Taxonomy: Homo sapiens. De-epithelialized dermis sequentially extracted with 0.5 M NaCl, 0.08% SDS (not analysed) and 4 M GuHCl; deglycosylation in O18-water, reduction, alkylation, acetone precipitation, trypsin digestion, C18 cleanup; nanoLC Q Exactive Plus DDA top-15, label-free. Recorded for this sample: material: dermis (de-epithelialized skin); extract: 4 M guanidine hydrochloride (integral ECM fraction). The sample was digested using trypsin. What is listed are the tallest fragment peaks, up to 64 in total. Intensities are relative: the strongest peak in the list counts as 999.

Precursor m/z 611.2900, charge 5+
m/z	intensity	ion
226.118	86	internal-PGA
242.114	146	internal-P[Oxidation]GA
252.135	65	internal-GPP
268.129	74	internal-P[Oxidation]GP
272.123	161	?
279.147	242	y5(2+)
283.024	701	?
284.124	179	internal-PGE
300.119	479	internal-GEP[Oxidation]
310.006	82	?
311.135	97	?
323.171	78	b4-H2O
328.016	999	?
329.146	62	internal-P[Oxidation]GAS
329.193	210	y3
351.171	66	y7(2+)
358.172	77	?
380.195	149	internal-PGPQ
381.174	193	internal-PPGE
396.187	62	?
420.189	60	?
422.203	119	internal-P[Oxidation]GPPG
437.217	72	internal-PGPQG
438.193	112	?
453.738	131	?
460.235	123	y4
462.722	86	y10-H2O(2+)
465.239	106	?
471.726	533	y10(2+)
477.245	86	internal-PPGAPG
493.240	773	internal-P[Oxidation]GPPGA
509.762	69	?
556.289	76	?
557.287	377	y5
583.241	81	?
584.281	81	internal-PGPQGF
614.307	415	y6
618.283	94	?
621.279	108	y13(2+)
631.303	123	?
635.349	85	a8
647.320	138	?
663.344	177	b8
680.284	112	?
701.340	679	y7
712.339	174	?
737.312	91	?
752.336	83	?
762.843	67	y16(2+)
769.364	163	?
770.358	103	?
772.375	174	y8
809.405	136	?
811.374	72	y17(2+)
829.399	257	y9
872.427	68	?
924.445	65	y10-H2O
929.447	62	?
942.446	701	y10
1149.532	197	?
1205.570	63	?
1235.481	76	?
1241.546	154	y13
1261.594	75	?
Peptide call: GLP[Oxidation]GPPGAPGPQGFQGPPGEP[Oxidation]GEP[Oxidation]GASGPMGPR
Estimated confidence: outside chance, 30%
Other contenders: GLPGPP[Oxidation]GAPGPQGFQGPPGEP[Oxidation]GEP[Oxidation]GASGPMGPR - outside chance, 10%; anything else - uncertain, 60%
Positional isomers that this scan does not fully resolve.